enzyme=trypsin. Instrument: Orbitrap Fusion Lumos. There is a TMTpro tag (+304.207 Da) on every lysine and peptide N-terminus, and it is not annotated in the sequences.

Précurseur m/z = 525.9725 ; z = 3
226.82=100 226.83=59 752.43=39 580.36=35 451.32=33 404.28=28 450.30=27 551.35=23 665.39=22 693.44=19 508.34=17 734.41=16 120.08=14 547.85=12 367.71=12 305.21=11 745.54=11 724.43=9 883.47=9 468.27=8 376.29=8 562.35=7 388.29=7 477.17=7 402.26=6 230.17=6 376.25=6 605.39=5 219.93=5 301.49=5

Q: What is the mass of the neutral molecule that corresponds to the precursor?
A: Evaluating 3 × (m/z − 1.00728) gives 1574.896 Da.

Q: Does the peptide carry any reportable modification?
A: No.

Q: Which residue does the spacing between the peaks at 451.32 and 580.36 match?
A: The gap is 129.04, which matches glutamate (E), residue mass 129.04.

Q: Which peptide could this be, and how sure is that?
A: VFNSMLEK 99%

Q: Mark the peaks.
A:
  120.08 immonium F
  305.21 cleaved tag
  376.29 a1
  404.28 b1
  451.32 y1
  551.35 b2
  562.35 y2-H2O
  580.36 y2
  665.39 b3
  693.44 y3
  724.43 a4
  734.41 b4-H2O
  752.43 b4
  883.47 b5